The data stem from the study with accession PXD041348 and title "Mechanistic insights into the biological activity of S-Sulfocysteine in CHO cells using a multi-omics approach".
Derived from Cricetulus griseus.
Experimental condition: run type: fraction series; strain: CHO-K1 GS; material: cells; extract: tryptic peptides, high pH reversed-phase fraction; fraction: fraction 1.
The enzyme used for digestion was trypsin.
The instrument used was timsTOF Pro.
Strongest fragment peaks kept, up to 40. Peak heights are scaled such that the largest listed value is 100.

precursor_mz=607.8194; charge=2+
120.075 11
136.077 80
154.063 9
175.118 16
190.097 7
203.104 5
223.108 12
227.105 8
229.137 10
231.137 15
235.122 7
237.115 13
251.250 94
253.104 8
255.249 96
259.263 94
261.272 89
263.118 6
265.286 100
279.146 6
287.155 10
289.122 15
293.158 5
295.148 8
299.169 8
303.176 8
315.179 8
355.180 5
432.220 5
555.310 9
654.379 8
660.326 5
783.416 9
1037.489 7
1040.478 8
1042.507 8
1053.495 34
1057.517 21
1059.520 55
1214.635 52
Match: [TMTpro]-SYVEEQR - 90%
Elemental formula: C46[13C]7H84N12[15N]2O18; Monoisotopic mass: 1213.6264 Da; Backbone bonds with an ion: 5 of 6; Neutral mass: 1213.624 Da; Order not fixed by the main ion series: S1-Y2
Identified fragments: immonium Y (136.077); y1 (175.118); y2 (303.176); y3 (432.220); b2 (555.310); b3 (654.379); y5 (660.326); b4 (783.416); prec (1214.635)